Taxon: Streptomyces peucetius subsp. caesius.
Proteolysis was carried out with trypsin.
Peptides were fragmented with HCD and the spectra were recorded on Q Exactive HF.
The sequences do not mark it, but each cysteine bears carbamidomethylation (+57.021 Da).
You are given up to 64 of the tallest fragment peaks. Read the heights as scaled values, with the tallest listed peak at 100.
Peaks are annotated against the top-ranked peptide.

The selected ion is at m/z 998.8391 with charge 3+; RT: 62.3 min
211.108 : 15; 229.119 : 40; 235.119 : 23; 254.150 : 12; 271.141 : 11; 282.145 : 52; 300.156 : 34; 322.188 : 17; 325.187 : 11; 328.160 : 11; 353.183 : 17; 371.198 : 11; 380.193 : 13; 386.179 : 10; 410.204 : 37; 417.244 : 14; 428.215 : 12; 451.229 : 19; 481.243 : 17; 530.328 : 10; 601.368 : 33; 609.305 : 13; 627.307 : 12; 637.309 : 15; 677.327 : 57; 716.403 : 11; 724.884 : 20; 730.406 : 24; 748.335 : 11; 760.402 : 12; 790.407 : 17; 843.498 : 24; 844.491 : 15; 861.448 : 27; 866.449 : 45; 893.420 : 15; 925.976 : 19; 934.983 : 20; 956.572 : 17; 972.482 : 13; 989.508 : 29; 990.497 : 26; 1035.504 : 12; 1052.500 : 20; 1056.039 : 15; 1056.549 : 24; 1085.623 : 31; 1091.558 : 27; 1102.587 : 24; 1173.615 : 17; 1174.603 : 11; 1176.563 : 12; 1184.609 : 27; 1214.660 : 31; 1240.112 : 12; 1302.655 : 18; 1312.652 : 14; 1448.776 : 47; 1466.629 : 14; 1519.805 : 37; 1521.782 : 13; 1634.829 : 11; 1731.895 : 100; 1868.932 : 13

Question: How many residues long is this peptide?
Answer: 27 residues.

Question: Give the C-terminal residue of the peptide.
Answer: Arginine, R.

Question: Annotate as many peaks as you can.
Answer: 417.244 (y3) | 530.328 (y4) | 601.368 (y5) | 730.406 (y6) | 843.498 (y7) | 956.572 (y8) | 1085.623 (y9) | 1214.660 (y10) | 1448.776 (y12) | 724.884 (y12^2+) | 1519.805 (y13) | 760.402 (y13^2+) | 1634.829 (y14) | 1731.895 (y15) | 866.449 (y15^2+) | 1868.932 (y16) | 934.983 (y16^2+) | 1056.039 (y18^2+) | 1091.558 (y19^2+) | 1184.609 (y20^2+) | 1312.652 (y23^2+) | 229.119 (b2) | 300.156 (b3) | 371.198 (b4) | 428.215 (b5) | 627.307 (b7) | 925.976 (y16-H2O^2+) | 990.497 (y17-H2O^2+) | 1240.112 (y21-NH3^2+) | 211.108 (b2-H2O) | 282.145 (b3-H2O) | 353.183 (b4-H2O) | 410.204 (b5-H2O) | 481.243 (b6-H2O) | 609.305 (b7-H2O) | 235.119 (HP internal) | 271.141 (AAGA internal) | 328.160 (AGAQ internal) | 380.193 (LEH internal) | 386.179 (AQW internal) | 451.229 (ALEH internal) | 1056.549 (y18^2+ isotope)

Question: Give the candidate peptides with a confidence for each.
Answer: EVAAGAQWALEHPDAPHEELLEALIER (99%)

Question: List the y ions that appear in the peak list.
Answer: y3, y4, y5, y6, y7, y8, y9, y10, y12, y13, y14, y15, y16, y18, y19, y20 and y23.

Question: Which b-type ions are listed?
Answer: b2, b3, b4, b5 and b7.

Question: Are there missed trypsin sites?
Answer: Missed sites: 0.

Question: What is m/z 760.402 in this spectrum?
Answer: m/z 760.402, ion y13^2+, the last 13 residues (APHEELLEALIER), charge 2+.